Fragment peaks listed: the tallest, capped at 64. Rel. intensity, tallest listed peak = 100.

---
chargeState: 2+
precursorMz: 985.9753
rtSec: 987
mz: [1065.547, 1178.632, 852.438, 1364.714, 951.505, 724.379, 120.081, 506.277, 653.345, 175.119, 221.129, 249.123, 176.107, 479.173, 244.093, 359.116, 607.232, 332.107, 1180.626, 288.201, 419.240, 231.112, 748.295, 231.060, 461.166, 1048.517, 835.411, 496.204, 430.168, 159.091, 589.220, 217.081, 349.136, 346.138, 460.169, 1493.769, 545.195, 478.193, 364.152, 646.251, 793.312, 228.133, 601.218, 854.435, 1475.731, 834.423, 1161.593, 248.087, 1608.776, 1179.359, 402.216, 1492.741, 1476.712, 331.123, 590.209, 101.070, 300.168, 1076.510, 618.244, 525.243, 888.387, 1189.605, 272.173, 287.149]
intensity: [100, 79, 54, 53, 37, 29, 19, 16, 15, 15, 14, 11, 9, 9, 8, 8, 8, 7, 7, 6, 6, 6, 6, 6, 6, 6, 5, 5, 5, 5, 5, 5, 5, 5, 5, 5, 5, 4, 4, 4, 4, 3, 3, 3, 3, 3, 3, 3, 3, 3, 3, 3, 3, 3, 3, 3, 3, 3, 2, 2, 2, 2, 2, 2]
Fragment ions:
| m/z | ion |
|---|---|
| 101.070 | imm Q |
| 120.081 | imm F |
| 159.091 | imm W |
| 175.119 | y1+ |
| 217.081 | internal TD |
| 221.129 | a2+ |
| 228.133 | internal LN |
| 231.060 | internal DD |
| 231.112 | b2-H2O+ |
| 244.093 | internal DQ |
| 249.123 | b2+ |
| 272.173 | internal WL-CO |
| 288.201 | y2+ |
| 300.168 | internal WL |
| 332.107 | internal TDD |
| 346.138 | b3-H2O+ |
| 359.116 | internal DDQ |
| 364.152 | b3+ |
| 402.216 | y3-NH3+ |
| 419.240 | y3+ |
| 430.168 | internal DQW |
| 460.169 | internal TDDQ |
| 461.166 | b4-H2O+ |
| 479.173 | b4+ |
| 506.277 | y4+ |
| 545.195 | internal DDQW |
| 589.220 | b5-H2O+ |
| 590.209 | b5-NH3+ |
| 607.232 | b5+ |
| 653.345 | y5+ |
| 724.379 | y6+ |
| 793.312 | b6+ |
| 834.423 | y7-H2O+ |
| 835.411 | y7-NH3+ |
| 852.438 | y7+ |
| 888.387 | b7-H2O+ |
| 951.505 | y8+ |
| 1048.517 | y9-NH3+ |
| 1065.547 | y9+ |
| 1161.593 | y10-NH3+ |
| 1178.632 | y10+ |
| 1364.714 | y11+ |
| 1475.731 | y12-NH3+ |
Peptide call: FTDDQWLNVQAFSMLR (prob. 99%)
Modified residues: none
Molecular formula: C89H131N23O26S
Calculated monoisotopic mass: 1969.9356 Da
Precursor mass error: +0.2 ppm
Bonds covered: 14 of 15
Measured neutral mass: 1969.936 Da

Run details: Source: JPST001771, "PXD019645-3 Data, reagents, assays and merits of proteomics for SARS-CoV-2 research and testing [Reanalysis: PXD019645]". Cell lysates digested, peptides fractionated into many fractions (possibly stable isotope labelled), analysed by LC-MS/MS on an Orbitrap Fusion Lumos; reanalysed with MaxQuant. The sample: material: cells. Proteolysis was carried out with trypsin. MS instrument: Orbitrap Fusion Lumos.